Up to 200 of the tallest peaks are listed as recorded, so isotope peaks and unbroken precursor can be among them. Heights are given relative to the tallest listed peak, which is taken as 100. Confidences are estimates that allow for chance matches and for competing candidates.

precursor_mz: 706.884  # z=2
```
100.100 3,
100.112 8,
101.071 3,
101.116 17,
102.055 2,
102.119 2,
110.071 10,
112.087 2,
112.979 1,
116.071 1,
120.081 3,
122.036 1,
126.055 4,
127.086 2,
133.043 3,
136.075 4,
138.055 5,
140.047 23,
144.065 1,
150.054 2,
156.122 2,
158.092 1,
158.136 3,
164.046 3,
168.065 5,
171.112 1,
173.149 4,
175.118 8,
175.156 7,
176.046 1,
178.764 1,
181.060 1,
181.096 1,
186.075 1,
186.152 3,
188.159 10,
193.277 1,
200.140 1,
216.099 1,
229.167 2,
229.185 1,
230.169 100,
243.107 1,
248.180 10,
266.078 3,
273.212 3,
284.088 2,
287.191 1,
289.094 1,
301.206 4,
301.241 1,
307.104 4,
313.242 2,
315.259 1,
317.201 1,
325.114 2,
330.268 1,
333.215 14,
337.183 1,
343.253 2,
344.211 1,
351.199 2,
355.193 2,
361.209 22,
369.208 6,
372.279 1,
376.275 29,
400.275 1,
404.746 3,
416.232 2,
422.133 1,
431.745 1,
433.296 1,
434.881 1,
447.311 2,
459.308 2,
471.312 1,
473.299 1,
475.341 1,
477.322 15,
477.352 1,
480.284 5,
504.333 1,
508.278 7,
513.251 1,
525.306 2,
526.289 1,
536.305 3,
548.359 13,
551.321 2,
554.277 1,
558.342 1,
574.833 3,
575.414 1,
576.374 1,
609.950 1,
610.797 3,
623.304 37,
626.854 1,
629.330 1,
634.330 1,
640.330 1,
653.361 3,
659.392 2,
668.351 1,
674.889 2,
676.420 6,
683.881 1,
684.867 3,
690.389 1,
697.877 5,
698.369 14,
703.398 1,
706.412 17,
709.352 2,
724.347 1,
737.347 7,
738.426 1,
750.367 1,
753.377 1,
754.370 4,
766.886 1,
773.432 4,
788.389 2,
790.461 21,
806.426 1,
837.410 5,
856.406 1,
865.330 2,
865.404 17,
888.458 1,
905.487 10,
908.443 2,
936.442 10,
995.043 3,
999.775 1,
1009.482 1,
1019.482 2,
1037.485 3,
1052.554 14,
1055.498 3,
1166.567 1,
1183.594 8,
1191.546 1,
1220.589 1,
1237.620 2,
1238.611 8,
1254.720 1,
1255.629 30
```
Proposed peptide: [+229.1629]-MFDNQATK[+229.1629], 99%
Mods: a TMT 6/10/11-plex tag on the N-terminus and a TMT 6/10/11-plex tag on K8
Chemical formula: C56[13C]8H103N13[15N]2O18S
Bond coverage: 7 of 7
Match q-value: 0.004
Source protein: VWFA domain-containing protein (NEMVEDRAFT_v1g245503, A7SIL2)
Location: 141-148
Protein's organism: Nematostella vectensis
Order not shown by the fragments: none
Peak annotations: [(101.071, "imm. Q"), (120.081, "imm. F"), (230.169, "whole tag"), (333.215, "a1"), (361.209, "b1"), (376.275, "y1"), (459.308, "y2-H2O"), (477.322, "y2"), (480.284, "a2"), (508.278, "b2"), (548.359, "y3"), (623.304, "b3"), (659.392, "y4-NH3"), (676.420, "y4"), (697.877, "p-H2O++"), (698.369, "p-NH3++"), (709.352, "a4"), (737.347, "b4"), (773.432, "y5-NH3"), (790.461, "y5"), (837.410, "a5"), (865.404, "b5"), (888.458, "y6-NH3"), (905.487, "y6"), (908.443, "a6"), (936.442, "b6"), (1019.482, "b7-H2O"), (1037.485, "b7"), (1052.554, "y7")]

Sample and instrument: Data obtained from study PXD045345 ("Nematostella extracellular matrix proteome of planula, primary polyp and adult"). Organism: Nematostella vectensis. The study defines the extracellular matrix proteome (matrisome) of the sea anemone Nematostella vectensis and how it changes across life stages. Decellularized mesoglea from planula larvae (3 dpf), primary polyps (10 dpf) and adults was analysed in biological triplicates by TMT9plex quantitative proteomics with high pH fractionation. Conditions of this sample: material: decellularized mesoglea (extracellular matrix). Proteolysis was carried out with trypsin. The data come from Q Exactive.